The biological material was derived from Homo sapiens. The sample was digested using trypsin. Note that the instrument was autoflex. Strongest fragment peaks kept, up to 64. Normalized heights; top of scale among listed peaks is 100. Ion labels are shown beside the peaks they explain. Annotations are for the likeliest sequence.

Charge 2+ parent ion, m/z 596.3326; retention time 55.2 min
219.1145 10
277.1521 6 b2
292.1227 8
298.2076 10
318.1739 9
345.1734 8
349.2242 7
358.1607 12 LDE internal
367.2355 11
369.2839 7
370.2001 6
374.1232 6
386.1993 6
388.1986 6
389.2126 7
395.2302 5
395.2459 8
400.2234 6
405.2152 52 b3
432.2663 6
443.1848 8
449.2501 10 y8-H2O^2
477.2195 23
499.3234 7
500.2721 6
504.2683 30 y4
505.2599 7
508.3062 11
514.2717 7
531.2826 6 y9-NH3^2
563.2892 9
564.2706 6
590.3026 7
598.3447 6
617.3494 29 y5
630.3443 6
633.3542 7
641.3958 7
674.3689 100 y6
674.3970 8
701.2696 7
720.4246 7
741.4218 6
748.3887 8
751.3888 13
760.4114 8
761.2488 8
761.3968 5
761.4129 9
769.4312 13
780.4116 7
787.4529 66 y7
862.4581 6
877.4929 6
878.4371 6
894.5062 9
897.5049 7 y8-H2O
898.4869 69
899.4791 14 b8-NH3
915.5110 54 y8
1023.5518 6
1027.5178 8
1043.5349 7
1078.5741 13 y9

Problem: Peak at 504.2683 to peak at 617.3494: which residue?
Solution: Observed 113.0811, residue mass 113.0841, matched to leucine or isoleucine (L/I).

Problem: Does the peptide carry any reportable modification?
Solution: Nope.

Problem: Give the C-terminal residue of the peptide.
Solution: That is lysine (K).

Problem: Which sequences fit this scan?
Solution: LYQIGLLDEK [0.98]

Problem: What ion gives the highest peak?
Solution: The signal at m/z 674.3689 is annotated y6: the last 6 residues (GLLDEK), charge 1+.

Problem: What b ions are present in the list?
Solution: b2 and b3.

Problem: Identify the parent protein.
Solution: Probable serine carboxypeptidase CPVL (CPVL, Q9H3G5), residues 253 to 262.